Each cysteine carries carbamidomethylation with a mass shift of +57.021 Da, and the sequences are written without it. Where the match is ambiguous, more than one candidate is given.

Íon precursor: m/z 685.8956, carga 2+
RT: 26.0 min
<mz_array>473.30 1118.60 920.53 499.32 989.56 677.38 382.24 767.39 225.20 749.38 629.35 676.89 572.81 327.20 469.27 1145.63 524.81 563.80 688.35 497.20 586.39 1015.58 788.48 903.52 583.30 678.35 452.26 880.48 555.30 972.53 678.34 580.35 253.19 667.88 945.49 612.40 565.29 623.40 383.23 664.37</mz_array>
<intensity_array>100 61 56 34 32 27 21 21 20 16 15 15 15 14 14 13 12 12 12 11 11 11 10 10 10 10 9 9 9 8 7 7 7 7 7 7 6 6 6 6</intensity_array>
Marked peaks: y4 = 473.30, y10 = 1118.60, y9 = 989.56, precursor-17^2 = 677.38, b3 = 382.24, b7-18 = 767.39, a2 = 225.20, precursor-18^2 = 676.89, b4 = 469.27, y5 = 586.39, y7 = 788.48, b5 = 583.30, b8-18 = 880.48, y9-17 = 972.53, b2 = 253.19, b5-18 = 565.29
Top hit: (+26)-LIESNTTIPTKK
Match confidence: tentative, 60%

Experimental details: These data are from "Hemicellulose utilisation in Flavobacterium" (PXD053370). Sample source (organism): Flavobacterium sp. F52. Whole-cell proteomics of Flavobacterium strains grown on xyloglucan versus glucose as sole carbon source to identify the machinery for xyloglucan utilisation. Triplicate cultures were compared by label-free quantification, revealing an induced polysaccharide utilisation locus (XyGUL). For digestion, trypsin was used. Measured on Orbitrap Fusion.